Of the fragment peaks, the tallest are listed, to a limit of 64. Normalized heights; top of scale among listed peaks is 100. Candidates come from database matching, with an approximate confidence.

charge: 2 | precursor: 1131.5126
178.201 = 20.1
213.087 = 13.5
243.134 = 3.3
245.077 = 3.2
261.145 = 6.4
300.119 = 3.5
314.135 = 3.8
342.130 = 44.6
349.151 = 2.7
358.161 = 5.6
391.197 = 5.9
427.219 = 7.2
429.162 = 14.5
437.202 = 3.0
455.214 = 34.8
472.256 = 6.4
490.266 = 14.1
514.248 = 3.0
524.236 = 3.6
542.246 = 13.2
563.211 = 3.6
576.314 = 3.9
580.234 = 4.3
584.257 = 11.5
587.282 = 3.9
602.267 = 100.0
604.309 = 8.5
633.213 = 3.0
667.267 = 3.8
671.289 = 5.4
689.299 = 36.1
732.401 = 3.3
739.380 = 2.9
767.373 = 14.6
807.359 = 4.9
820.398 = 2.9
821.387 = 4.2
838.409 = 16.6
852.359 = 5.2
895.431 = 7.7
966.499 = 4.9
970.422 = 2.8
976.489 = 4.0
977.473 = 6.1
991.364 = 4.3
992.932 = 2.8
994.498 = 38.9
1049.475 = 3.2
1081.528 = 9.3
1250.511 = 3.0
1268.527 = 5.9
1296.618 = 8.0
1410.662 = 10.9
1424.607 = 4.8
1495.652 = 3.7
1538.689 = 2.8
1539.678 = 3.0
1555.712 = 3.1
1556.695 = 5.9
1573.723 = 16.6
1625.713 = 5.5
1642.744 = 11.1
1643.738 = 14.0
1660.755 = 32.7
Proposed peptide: FDKVNYAGVSTNNYSPDELE (prob. 99%)
PTMs: none
Calculated mass: 2261.0124 Da
Mass error: -0.8 ppm
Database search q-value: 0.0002
Interpreted peaks: 213.087 = internal PD | 243.134 = y2-H2O | 245.077 = internal DE | 261.145 = y2 | 300.119 = internal SPD | 342.130 = internal PDE | 349.151 = internal NYA | 358.161 = internal DEL | 391.197 = b3 | 429.162 = internal SPDE | 455.214 = internal PDEL | 472.256 = b4-H2O | 490.266 = b4 | 576.314 = a5 | 584.257 = y5-H2O | 587.282 = b5-NH3 | 602.267 = y5 | 604.309 = b5 | 671.289 = y6-H2O | 689.299 = y6 | 739.380 = a6 | 767.373 = b6 | 820.398 = b7-H2O | 821.387 = b7-NH3 | 838.409 = b7 | 852.359 = y7 | 895.431 = b8 | 966.499 = a9 | 976.489 = b9-H2O | 977.473 = b9-NH3 | 992.932 = b18-NH3(2+) | 994.498 = b9 | 1049.475 = b19-NH3(2+) | 1081.528 = b10 | 1250.511 = y11-H2O | 1268.527 = y11 | 1296.618 = b12 | 1410.662 = b13 | 1424.607 = y13 | 1495.652 = y14 | 1555.712 = b14-H2O | 1556.695 = b14-NH3 | 1573.723 = b14 | 1642.744 = b15-H2O | 1643.738 = b15-NH3 | 1660.755 = b15

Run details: Sample from Physcomitrium patens. Peptidomic mass spectrometry of the moss Physcomitrella patens was used to validate translation of small open reading frames predicted in long non-coding RNAs. Sample conditions: material: gametophore; extract: endogenous peptides. Undigested sample; no protease applied. Peptides were fragmented with HCD and the spectra were recorded on Q Exactive HF.